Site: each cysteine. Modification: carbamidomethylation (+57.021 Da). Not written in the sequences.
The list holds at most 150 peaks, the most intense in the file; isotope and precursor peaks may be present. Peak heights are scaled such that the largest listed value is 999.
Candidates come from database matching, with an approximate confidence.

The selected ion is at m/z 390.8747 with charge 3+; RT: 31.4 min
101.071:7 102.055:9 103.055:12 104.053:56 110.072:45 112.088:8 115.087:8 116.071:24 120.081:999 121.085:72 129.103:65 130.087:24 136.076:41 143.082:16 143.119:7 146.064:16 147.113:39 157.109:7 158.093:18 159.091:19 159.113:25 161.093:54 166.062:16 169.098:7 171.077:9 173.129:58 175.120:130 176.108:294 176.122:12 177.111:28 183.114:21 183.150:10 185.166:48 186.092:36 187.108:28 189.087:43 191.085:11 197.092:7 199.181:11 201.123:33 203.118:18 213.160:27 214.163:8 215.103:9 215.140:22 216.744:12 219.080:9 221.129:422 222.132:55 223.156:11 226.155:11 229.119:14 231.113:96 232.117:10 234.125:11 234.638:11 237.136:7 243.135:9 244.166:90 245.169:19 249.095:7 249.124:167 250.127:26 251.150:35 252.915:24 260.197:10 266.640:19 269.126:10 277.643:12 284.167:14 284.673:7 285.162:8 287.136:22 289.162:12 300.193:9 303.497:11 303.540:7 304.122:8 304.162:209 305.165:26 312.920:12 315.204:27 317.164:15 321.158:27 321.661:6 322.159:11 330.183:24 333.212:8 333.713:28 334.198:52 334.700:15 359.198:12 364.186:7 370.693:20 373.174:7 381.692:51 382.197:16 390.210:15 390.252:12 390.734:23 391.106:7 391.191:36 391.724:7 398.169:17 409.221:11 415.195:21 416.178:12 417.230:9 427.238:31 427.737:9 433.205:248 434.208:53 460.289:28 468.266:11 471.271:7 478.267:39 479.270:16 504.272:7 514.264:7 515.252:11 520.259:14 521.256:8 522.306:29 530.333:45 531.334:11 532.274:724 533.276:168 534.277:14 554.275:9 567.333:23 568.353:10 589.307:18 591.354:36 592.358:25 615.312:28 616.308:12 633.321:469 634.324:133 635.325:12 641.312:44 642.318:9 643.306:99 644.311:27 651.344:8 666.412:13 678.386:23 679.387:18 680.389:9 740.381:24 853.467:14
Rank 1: MSVLVSHQGGR (highly likely, 90%)
Modifications: none
Calculated monoisotopic mass: 1169.5975 Da
Source protein: Calcium-translocating P-type ATPase, SERCA-type (KB449_15710, A0ABT6TIP0)
Protein positions: 465-475
Observed mass: 1169.602 Da
Order not fixed by the main ion series: M1-S2, H7-Q8
Ions assigned:
175.120: y1
289.162: y3
554.275: y5
277.643: y5^2
641.312: y6
321.158: y6^2
740.381: y7
370.693: y7^2
853.467: y8
427.238: y8^2
285.162: y8^3
219.080: b2
157.109: y1-18
158.093: y1-17
191.085: a2
101.071: Q immonium
104.053: M immonium
110.072: H immonium
112.088: R-17 immonium
176.122: y1+i
321.661: y6^2+i
427.737: y8^2+i
642.318: y6+i

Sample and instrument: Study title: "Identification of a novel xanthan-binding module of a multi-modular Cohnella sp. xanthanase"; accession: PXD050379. Material from Cohnella sp. was analysed. Recorded for this sample: strain: 56 VKM B-36720; genome: JAZDQE000000000; material: culture supernatant (secretome); extract: in-gel tryptic digest. Protease used: trypsin. The fragmentation method was HCD, and the measurements were made on Q Exactive HF.